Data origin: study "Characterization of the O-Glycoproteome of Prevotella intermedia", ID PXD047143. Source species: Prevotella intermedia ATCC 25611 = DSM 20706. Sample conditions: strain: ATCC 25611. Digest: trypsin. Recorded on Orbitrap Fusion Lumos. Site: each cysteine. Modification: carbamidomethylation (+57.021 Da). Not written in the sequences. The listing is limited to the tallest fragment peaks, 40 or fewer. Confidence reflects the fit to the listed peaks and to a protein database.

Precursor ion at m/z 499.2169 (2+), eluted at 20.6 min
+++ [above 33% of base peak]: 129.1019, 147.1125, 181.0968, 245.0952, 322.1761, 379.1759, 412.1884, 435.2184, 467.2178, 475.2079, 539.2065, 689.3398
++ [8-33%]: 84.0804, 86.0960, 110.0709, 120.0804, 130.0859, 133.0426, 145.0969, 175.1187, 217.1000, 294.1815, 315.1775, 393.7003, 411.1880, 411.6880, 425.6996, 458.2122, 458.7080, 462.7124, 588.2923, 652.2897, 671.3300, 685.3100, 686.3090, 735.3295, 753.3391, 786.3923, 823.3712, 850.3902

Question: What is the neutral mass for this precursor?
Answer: 996.419 Da, i.e. (m/z − 1.00728) × 2.

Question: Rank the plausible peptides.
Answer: M[Oxidation]PTLCGM[Oxidation]R (prob. 99%)

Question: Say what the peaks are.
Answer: 175.1187 y1; 379.1759 y3; 539.2065 y4; 652.2897 y5; 753.3391 y6; 850.3902 y7; 425.6996 y7(2+); 245.0952 b2; 315.1775 y3-CH4SO; 475.2079 y4-CH4SO; 588.2923 y5-CH4SO; 689.3398 y6-CH4SO; 735.3295 y6-H2O; 786.3923 y7-CH4SO; 393.7003 y7-CH4SO(2+); 181.0968 b2-CH4SO; 217.1000 a2; 467.2178 precursor-CH4SO(2+); 86.0960 imm(L/I); 133.0426 imm(C(cam))

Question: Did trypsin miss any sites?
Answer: Missed sites: 0.

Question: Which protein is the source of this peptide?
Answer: Glutamine--tRNA ligase (CLI71_03010, A0A2A6EHK1), residues 306 to 313 (other genes whose proteins hold it: 13).

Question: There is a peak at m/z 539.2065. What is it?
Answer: The signal at m/z 539.2065 corresponds to y4, namely the last 4 residues (CGMR), charge 1+.

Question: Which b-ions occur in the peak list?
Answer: b2.